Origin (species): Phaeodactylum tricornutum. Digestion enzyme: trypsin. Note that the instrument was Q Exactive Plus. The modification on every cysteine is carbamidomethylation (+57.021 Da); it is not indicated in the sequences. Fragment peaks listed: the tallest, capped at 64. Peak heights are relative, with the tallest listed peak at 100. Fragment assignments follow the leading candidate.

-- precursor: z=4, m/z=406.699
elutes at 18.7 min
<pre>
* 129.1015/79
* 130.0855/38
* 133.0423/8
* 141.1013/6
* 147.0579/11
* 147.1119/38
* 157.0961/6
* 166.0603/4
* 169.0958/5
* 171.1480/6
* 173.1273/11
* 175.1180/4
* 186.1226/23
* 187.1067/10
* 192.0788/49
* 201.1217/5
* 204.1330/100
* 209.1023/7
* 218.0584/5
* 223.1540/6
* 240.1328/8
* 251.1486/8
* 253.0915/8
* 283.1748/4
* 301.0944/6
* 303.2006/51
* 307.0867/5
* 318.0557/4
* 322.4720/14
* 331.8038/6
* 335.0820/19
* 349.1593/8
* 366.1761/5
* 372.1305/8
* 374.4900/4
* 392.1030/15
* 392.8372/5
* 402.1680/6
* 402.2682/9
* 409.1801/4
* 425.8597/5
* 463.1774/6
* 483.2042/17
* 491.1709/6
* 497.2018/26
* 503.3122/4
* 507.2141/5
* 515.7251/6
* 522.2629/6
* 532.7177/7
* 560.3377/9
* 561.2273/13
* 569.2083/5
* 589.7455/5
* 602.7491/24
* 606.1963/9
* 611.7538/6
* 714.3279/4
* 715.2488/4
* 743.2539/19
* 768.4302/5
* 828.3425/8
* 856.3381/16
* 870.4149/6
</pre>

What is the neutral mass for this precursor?
1622.767 Da, from (m/z − 1.00728) × 4.

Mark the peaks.
  147.1119 y1
  204.1330 y2
  303.2006 y3
  402.2682 y4
  503.3122 y5
  560.3377 y6
  768.4302 y8
  335.0820 b2
  392.1030 b3
  491.1709 b4
  606.1963 b5
  743.2539 b6
  372.1305 b6^2+
  856.3381 b7
  497.2018 b8^2+
  331.8038 b8^3+
  532.7177 b9^2+
  561.2273 b10^2+
  374.4900 b10^3+
  611.7538 b11^2+
  129.1015 y1-18
  130.0855 y1-17
  186.1226 y2-18
  187.1067 y2-17
  602.7491 b11-18^2+
  147.0579 a1
  307.0867 a2
  463.1774 a4
  828.3425 a7
  157.0961 GV internal
  173.1273 TV-28 internal
  201.1217 TV internal
  209.1023 HA internal
  218.0584 CG internal
  223.1540 HI-28 internal
  251.1486 HI internal
  253.0915 DH internal
  366.1761 DHI internal
  409.1801 GVDH internal
  133.0423 imm(C(cam))

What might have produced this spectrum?
[+43.0058]-MCGVDHIHAGTVVGK - 90%

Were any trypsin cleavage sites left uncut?
Missed sites: 0.

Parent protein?
Ribulose bisphosphate carboxylase large chain (rbcL, Q9TK52), residues 323 to 337.

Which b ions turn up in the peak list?
b2, b3, b4, b5, b6, b7, b8, b9, b10 and b11.